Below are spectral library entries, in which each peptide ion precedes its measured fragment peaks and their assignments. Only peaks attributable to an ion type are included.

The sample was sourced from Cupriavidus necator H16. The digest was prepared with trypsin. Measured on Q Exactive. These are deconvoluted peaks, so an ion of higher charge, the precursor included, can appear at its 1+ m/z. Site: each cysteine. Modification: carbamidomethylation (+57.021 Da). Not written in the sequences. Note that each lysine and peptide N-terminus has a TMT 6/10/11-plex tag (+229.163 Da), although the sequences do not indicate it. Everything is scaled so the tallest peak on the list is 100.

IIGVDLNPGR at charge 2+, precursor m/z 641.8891
112.088 5 Imm-R-NH3
155.083 4 int PG
158.093 6 y1-NH3
175.120 22 y1
215.115 3 y2-NH3
228.136 2 int LN
230.172 60 tag ion
312.169 25 y3-NH3
315.261 20 a1
329.195 15 y3
343.256 29 b1
385.210 3 int IGVD
426.211 5 y4-NH3
428.346 2 a2
443.238 3 y4
456.341 10 b2
513.363 8 b3
556.323 43 y5
584.433 3 a4
612.431 6 b4
671.350 3 y6
727.458 34 b5
770.417 2 y7
827.439 12 y8
840.542 7 b6
926.589 3 a7
940.524 22 y9
954.585 11 b7
1091.636 2 b9-NH3
1282.773 100 prec
Estimated probability: 0.99